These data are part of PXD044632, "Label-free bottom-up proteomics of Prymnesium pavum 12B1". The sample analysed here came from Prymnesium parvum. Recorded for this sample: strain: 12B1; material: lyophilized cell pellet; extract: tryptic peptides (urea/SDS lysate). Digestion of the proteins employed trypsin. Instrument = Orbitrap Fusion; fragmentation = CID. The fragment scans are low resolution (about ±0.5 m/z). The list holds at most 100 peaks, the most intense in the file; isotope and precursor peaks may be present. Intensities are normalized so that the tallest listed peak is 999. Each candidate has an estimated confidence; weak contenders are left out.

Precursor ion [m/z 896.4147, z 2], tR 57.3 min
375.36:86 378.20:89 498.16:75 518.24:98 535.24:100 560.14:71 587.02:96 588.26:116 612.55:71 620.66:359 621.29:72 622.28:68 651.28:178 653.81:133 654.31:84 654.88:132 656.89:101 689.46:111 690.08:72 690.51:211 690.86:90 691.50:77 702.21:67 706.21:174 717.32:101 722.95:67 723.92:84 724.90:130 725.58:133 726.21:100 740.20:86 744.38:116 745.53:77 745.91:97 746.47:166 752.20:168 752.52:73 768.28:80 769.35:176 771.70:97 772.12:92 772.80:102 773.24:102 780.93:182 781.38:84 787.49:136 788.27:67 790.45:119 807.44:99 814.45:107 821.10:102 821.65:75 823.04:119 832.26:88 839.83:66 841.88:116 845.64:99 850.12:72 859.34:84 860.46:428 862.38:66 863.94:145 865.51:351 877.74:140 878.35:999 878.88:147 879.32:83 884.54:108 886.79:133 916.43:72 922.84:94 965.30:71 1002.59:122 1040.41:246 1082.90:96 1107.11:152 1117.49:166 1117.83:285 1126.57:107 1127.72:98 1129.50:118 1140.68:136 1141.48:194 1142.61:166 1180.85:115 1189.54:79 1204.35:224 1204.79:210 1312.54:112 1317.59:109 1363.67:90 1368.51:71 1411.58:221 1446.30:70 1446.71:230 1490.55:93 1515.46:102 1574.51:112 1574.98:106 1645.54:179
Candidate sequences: {"AC[Carbamidomethyl]ENLSDHLTGNVYAK": "99%"}
PTMs: carbamidomethylation on C2
Formula: C75H118N22O27S
Error: -6.1 ppm
Explained intensity: 26%
Cleavages seen: 13 of 15
Organism: Prymnesium parvum
Measured neutral mass: 1790.815 Da
Order not shown by the fragments: E3-N4, G11-N12
Identified fragments: 651.28 is y6 | 752.20 is y7 | 865.51 is y8 | 1002.59 is y9 | 1117.49 is y10 | 1317.59 is y12 | 780.93 is y14++ | 860.46 is y15++ | 588.26 is b5 | 790.45 is b7 | 1040.41 is b9 | 1141.48 is b10 | 1312.54 is b12 | 1411.58 is b13 | 1574.51 is b14 | 1645.54 is b15 | 773.24 is b7-NH3 | 560.14 is a5 | 772.12 is b7-H2O or y14-H2O++ | 1142.61 is b10 M+1